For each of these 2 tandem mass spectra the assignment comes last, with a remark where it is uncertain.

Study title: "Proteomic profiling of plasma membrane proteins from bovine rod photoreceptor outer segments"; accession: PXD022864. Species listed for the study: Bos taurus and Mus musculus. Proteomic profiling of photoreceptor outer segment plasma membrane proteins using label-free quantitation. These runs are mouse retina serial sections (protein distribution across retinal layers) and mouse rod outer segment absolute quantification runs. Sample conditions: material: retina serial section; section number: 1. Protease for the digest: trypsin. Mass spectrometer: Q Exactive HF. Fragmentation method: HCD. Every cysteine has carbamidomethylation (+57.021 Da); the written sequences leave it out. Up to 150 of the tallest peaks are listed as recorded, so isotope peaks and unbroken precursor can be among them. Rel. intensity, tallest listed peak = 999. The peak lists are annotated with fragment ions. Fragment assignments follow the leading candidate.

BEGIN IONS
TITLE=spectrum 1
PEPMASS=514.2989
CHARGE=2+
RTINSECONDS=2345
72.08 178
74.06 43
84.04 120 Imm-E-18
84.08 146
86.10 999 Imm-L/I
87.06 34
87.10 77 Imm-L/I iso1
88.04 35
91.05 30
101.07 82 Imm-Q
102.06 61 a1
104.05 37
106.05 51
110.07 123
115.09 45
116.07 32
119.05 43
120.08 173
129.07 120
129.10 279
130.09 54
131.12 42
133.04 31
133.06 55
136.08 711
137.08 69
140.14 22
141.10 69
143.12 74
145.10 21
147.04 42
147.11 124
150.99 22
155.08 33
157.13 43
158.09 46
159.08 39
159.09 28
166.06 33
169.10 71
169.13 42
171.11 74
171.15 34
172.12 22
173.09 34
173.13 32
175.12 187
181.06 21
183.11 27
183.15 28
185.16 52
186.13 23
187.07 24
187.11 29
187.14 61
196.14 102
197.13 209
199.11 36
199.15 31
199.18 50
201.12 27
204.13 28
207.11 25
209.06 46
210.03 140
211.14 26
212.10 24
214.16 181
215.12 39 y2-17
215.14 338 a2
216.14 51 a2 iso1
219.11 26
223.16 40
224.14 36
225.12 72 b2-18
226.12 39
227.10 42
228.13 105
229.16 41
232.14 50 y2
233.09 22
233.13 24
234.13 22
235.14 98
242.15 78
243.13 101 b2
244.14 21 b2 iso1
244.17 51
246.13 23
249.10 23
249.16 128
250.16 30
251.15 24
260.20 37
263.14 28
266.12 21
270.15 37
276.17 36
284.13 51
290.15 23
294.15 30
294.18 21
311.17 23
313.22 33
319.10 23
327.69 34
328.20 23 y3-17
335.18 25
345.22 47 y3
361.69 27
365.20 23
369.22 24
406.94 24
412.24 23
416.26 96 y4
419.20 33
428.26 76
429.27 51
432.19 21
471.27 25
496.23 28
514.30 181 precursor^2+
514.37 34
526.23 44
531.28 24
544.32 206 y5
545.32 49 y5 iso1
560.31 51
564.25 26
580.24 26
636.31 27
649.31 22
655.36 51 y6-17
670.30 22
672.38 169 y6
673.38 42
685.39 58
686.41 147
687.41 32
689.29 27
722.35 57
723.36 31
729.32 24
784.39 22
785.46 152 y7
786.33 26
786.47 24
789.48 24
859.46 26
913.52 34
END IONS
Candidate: EILQQALRG, secure, 99%
Formula: C44H78N14O14
Monoisotopic mass: 1026.5822 Da
Backbone bonds with an ion: 6 of 8
Source protein: Retinol-binding protein 3 (Rbp3, P49194)
Taxon: Mus musculus

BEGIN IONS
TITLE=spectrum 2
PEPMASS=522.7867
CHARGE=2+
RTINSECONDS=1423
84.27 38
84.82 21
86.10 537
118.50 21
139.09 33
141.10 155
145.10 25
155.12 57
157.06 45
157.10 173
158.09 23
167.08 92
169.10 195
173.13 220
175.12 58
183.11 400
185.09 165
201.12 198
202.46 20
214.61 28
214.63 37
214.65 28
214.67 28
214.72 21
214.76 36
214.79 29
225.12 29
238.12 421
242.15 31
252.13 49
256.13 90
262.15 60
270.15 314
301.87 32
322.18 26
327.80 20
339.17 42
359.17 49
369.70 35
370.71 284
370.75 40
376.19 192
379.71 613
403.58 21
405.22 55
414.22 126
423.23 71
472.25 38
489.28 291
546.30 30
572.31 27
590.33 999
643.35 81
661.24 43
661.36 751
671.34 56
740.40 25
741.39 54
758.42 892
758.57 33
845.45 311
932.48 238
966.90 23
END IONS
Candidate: none found